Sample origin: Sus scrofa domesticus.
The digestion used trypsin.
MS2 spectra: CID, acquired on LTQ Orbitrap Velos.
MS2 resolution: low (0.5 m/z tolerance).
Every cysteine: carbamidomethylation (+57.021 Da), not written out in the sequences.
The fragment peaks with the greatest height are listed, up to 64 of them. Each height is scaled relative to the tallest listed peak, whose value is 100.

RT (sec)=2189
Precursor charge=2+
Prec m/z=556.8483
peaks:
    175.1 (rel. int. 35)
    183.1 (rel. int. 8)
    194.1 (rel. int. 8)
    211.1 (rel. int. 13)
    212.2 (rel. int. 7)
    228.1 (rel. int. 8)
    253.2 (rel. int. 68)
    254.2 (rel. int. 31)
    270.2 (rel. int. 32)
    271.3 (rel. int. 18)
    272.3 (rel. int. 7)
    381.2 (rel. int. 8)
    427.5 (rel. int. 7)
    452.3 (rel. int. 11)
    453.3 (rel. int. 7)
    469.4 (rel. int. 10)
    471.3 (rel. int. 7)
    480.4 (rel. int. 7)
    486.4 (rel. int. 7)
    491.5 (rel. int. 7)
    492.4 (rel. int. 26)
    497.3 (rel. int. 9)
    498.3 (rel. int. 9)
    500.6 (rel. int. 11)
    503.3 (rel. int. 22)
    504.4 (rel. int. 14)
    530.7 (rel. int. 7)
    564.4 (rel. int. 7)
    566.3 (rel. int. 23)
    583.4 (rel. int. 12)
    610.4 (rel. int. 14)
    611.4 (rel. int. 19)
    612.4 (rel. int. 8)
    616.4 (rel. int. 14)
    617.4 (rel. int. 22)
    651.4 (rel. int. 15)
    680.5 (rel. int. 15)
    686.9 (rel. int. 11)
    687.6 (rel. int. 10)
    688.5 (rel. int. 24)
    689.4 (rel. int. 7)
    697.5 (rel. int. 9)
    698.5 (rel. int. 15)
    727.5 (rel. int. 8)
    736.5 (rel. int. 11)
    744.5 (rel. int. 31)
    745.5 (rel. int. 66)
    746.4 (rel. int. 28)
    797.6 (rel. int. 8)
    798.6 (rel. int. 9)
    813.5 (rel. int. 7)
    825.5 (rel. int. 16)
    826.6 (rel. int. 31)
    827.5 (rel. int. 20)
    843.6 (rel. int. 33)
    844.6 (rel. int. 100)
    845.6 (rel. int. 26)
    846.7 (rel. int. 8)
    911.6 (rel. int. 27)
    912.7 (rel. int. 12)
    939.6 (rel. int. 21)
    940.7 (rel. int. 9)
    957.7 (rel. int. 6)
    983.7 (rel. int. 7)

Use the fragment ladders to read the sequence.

The 2+ precursor ion, m/z 556.8483, has neutral mass 1111.682 Da.

Take water plus a proton (19.018) as the start and read the y series from the C-terminus:
y1 175.1: +156.1 = R
y ion 503.3: +328.2 = an unassigned stretch
y ion 616.4: +113.1 = L/I
y ion 687.6: +71.2 = A
y ion 744.5: +56.9 = G
y ion 843.6: +99.1 = V
Final y -> MH+: 269.1 = maybe L/I + R; order not shown

b ladder, read from the N-terminal end, beginning with a proton (1.007):
b2 270.2: +269.2 = maybe L/I + R; order not shown
b ion 497.3: +227.1 = maybe A + R, or K/Q + V, or L/I + N; order not shown
b ion 610.4: +113.1 = L/I
b ion 697.5: +87.1 = S
b ion 825.5: +128.0 = K/Q
From the final b ion to the whole peptide (MH+ minus water): 269.2 = maybe L/I + R; order not shown

Between the cleavages of b 825.5 and y 175.1, by the precursor mass: 113.1 = L/I

Reading, N- to C-terminus: (269.2 Da)VGALS(K/Q)LR (unresolved stretches are given as masses). L stands for leucine or isoleucine, which have the same mass.

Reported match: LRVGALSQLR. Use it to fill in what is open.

The gap of 269.2 is LR, calculated 269.185.
Peptide mass: 1111.683 Da (calculated).

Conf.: secure
Peaks accounted for: y1 (175.1) | b2-NH3 (253.2) | b2 (270.2) | a5 (469.4) | b5-NH3 (480.4) | y4-NH3 (486.4) | b5 (497.3) | y4 (503.3) | b6 (610.4) | y5 (616.4) | b7-NH3 (680.5) | y6 (687.6) | b7 (697.5) | y7-NH3 (727.5) | y7 (744.5) | b8 (825.5) | y8 (843.6)